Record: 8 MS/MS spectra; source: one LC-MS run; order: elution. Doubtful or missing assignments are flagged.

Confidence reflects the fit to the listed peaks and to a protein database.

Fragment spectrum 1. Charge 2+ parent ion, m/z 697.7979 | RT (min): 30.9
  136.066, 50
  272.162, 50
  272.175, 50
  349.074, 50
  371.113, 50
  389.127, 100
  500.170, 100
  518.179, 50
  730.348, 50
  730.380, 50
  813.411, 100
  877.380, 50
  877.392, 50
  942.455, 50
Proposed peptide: DGDTEM(+15.99)GGGSEAPR (prob. 90%)
Calculated mass: 1393.5416 Da
Bond coverage: 4 of 13
Annotation:
y2: 272.175
y8: 730.348
y9: 877.380
b4: 389.127
b5: 518.179
b4-H2O: 371.113
b5-H2O: 500.170

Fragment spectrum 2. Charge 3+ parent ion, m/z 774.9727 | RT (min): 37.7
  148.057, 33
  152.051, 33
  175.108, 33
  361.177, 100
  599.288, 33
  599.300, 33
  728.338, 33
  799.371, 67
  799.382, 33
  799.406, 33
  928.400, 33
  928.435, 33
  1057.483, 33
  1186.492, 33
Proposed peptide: APGQKDS(+79.97)DEEEEEAETHGER (prob. 90%)
Calculated mass: 2321.8921 Da
Bond coverage: 6 of 19
Annotation:
y3: 361.177
y5: 599.288
y6: 728.338
y7: 799.371
y8: 928.400
y10: 1186.492

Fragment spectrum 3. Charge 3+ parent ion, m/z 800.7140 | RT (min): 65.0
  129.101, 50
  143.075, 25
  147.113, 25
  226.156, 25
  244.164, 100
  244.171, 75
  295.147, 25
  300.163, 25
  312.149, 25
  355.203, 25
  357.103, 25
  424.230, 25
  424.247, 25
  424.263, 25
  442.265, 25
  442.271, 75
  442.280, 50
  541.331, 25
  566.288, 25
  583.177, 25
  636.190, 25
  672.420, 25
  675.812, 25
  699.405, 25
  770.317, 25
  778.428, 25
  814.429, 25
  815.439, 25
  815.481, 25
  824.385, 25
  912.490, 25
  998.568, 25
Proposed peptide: KAAVETVDLAEDS(+79.97)GDDYVPTPK (prob. 55%); else KAAVETVDLAEDSGDDY(+79.97)VPTPK (prob. 35%)
The doubt is over which residue is modified.
Annotation (top candidate):
y1: 147.113
y2: 244.164
y4: 442.265
y5: 541.331
b7: 699.405
b8: 814.429
b10: 998.568
y1-H2O: 129.101
y2-H2O: 226.156
y4-H2O: 424.263
b8 iso1: 815.439

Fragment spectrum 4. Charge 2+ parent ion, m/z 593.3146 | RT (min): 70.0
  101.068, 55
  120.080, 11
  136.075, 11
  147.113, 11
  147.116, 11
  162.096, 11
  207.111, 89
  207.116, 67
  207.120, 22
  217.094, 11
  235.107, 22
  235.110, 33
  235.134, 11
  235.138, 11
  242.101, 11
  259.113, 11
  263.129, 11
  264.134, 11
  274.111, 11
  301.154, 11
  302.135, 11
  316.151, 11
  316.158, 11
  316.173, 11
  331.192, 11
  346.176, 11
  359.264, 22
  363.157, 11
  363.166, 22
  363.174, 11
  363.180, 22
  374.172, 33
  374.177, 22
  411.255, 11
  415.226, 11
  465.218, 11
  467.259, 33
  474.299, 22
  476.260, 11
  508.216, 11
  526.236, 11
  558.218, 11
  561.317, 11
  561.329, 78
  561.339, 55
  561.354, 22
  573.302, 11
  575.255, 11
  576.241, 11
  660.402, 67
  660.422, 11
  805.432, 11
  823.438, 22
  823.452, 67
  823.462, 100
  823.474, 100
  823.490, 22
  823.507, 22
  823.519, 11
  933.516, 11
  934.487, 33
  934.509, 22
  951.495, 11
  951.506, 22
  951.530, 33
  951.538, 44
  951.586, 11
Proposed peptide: SFQYVSDLVK (prob. 99%)
Calculated mass: 1184.6077 Da
Bond coverage: 7 of 9
Annotation:
y1: 147.113
y3: 359.264
y4: 474.299
y5: 561.329
y6: 660.402
y7: 823.452
y8: 951.506
y8 2+: 476.260
b2: 235.107
b3: 363.166
b4: 526.236
y7-H2O: 805.432
y8-H2O: 933.516
y8-NH3: 934.487
y8-H2O 2+: 467.259
b2-H2O: 217.094
b4-H2O: 508.216
a2: 207.111
internal-VSD: 302.135
internal-SDL: 316.151
immonium F: 120.080
immonium Y: 136.075

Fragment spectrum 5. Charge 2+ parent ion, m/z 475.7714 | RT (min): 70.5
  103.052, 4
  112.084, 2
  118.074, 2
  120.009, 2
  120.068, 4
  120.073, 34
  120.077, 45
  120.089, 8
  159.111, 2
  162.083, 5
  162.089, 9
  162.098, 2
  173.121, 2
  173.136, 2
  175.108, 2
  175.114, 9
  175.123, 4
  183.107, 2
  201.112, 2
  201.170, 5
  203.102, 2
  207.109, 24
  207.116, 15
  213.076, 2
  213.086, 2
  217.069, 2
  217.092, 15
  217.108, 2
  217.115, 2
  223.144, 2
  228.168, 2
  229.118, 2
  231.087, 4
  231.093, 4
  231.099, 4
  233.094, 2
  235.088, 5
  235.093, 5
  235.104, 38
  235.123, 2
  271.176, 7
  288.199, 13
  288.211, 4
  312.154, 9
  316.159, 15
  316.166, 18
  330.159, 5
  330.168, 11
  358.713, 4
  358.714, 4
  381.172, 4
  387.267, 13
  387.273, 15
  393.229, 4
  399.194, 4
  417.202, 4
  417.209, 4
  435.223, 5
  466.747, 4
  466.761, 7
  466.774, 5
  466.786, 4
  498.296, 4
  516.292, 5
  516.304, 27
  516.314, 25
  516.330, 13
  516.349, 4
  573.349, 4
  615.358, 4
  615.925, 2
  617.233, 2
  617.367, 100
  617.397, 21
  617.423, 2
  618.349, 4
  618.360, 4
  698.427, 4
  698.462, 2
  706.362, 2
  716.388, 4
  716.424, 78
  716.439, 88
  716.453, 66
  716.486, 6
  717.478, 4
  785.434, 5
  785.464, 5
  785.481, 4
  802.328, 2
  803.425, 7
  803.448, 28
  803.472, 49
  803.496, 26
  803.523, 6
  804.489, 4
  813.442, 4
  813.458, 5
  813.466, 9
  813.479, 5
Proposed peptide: FSVTEVLR (prob. 99%)
Calculated mass: 949.5233 Da
Bond coverage: 6 of 7
Annotation:
y2: 288.199
y3: 387.273
y4: 516.314
y5: 617.367
y6: 716.424
y6 2+: 358.714
y7: 803.472
b2: 235.104
b4: 435.223
y2-NH3: 271.176
y4-H2O: 498.296
y6-H2O: 698.427
y7-H2O: 785.464
y7-H2O 2+: 393.229
b3-H2O: 316.166
b4-H2O: 417.209
a2: 207.116
prec-H2O 2+: 466.761
internal-VTE-H2O: 312.154
internal-VTE: 330.168

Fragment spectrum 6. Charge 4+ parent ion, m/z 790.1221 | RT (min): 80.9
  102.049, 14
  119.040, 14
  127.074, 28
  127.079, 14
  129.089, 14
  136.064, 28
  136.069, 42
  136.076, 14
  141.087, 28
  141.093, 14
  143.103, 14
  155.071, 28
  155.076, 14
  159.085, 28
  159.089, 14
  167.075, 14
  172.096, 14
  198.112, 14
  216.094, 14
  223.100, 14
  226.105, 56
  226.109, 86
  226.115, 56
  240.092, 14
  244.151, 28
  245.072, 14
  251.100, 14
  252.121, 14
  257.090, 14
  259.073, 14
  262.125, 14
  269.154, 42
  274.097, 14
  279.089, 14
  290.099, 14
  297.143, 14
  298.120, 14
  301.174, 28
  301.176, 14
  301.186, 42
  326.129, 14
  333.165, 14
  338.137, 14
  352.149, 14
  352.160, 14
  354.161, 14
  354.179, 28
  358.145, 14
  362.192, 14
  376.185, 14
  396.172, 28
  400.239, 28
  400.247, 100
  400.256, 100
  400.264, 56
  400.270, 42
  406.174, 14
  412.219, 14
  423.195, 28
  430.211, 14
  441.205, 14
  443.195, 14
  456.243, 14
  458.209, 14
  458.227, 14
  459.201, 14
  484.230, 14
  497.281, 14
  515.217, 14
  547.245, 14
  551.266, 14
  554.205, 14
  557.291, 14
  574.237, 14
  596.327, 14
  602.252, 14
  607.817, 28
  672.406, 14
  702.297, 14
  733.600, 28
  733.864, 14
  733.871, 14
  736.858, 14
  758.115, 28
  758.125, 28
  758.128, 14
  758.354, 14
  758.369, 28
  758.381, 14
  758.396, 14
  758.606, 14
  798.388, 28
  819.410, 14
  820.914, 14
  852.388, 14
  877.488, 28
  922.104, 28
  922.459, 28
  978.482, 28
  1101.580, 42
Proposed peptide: AGPAGSY(+79.97)SGEWDKLSVEEIDEWRDVGPK (prob. 50%); else AGPAGSYS(+79.97)GEWDKLSVEEIDEWRDVGPK (prob. 15%); else AGPAGSYSGEWDKLS(+79.97)VEEIDEWRDVGPK (prob. 10%); else AGPAGS(+79.97)YSGEWDKLSVEEIDEWRDVGPK (prob. 10%)
The doubt is over which residue is modified.
Annotation (top candidate):
y3: 301.186
y4: 400.256
y9 2+: 551.266
y10 2+: 607.817
y12 2+: 736.858
b3: 226.115
b5: 354.179
b6: 441.205
y5-H2O: 497.281
y14-H2O 2+: 820.914
b6-H2O: 423.195
immonium Y: 136.076

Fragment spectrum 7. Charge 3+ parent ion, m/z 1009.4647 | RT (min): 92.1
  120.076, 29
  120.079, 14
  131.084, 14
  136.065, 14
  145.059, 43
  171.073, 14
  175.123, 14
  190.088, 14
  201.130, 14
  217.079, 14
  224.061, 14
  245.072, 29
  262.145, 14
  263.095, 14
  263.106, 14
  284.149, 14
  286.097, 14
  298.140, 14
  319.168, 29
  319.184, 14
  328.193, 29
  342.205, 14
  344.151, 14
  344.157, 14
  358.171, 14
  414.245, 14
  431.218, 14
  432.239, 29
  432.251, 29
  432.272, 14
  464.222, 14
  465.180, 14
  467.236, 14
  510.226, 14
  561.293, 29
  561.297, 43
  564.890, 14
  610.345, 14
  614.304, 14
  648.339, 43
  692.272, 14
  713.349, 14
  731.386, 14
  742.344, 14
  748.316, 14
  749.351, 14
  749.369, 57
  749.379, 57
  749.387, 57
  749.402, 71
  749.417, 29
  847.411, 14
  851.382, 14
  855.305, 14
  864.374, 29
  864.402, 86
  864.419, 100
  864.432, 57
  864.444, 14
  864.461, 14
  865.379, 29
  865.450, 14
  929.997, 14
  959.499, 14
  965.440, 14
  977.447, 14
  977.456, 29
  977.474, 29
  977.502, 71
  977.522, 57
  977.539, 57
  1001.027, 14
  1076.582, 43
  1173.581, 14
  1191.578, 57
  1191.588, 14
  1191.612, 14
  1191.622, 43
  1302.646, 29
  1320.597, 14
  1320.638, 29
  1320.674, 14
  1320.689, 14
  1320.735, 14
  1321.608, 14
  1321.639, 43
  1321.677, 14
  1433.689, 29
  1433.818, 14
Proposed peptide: SGAS(+79.97)TDADM(+15.99)FASKDLIEDVLDTSELGSR (prob. 35%); else SGAST(+79.97)DADM(+15.99)FASKDLIEDVLDTSELGSR (prob. 25%); else SGASTDADM(+15.99)FAS(+79.97)KDLIEDVLDTSELGSR (prob. 15%); else S(+79.97)GASTDADM(+15.99)FASKDLIEDVLDTSELGSR (prob. 15%)
The doubt is over which residue is modified.
Annotation (top candidate):
y3: 319.168
y4: 432.251
y5: 561.297
y6: 648.339
y7: 749.379
y8: 864.402
y9: 977.502
y11: 1191.588
y12: 1320.638
y13: 1433.689
b2: 145.059
y4-H2O: 414.245
y11-H2O: 1173.581
b15-H3PO4 2+: 748.316
immonium F: 120.079

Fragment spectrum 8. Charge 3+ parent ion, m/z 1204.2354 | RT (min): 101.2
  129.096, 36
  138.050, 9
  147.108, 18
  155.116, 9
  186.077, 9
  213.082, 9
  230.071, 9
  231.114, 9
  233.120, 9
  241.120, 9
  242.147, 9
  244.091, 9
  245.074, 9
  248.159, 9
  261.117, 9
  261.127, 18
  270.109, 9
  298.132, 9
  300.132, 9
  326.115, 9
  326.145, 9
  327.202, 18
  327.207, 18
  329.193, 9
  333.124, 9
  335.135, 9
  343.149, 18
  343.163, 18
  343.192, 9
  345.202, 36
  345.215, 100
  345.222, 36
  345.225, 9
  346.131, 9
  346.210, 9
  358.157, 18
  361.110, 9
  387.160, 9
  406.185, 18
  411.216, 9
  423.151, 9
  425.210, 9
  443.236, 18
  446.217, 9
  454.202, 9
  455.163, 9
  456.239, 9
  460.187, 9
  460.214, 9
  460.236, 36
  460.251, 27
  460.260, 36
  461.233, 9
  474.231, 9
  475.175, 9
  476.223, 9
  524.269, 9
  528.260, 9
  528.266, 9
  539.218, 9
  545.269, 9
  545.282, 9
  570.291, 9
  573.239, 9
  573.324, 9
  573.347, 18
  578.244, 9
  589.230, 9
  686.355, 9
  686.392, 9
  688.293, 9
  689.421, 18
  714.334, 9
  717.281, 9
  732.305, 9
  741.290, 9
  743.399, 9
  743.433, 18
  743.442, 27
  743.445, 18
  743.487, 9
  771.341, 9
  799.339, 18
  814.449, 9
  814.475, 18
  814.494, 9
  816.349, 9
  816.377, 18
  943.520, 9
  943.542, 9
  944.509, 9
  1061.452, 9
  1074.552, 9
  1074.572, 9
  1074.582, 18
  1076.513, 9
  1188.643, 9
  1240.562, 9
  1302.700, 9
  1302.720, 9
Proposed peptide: VMDNIDQPYYGYNAATDTFEDLMEAGIIDPTK (prob. 90%)
Calculated mass: 3609.6167 Da
Bond coverage: 13 of 31
Annotation:
y2: 248.159
y3: 345.215
y4: 460.236
y5: 573.324
y7: 743.433
y8: 814.475
y9: 943.520
y10: 1074.552
y20 2+: 1076.513
b2: 231.114
b4: 460.187
b6: 688.293
b7: 816.349
y3-H2O: 327.202
b7-NH3: 799.339
internal-GYN: 335.135
internal-DNI: 343.163

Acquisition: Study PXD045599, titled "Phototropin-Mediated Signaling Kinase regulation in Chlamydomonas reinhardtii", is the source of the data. This sample is of Chlamydomonas reinhardtii origin. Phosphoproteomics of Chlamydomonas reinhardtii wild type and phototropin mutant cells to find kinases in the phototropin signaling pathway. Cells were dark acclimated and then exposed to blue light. Digestion enzyme: trypsin. Measurements were performed with TripleTOF 5600 as the instrument.